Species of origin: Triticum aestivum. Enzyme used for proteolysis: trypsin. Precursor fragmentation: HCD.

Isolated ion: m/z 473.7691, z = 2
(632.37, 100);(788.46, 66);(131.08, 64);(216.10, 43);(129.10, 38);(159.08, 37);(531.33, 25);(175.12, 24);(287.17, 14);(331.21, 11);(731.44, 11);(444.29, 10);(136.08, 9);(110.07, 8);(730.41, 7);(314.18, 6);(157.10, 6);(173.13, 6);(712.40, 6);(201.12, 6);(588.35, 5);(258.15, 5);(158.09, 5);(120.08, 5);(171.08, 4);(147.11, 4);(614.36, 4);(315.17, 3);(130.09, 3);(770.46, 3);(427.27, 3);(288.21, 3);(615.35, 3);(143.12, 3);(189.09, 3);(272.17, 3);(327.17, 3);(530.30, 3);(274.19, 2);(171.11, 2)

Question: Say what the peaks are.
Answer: 175.12 y1 +R | 274.19 y2 +V | 331.21 y3 +G | 444.29 y4 +I | 531.33 y5 +S | 632.37 y6 +T | 731.44 y7 +V | 788.46 y8 +G | 159.08 b2 +SA | 216.10 b3 +G | 315.17 b4 +V | 158.09 y1-NH3 | 314.18 y3-NH3 | 427.27 y4-NH3 | 614.36 y6-H2O | 131.08 a2 | 287.17 a4 | 129.10 internal-GV-CO | 143.12 internal-IG-CO | 157.10 internal-GV | 171.08 internal-TS-H2O | 171.11 internal-IG | 173.13 internal-VT-CO | 189.09 internal-TS | 201.12 internal-VT | 258.15 internal-GVT

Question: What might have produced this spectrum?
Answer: SAGVTSIGVR (secure, 99%)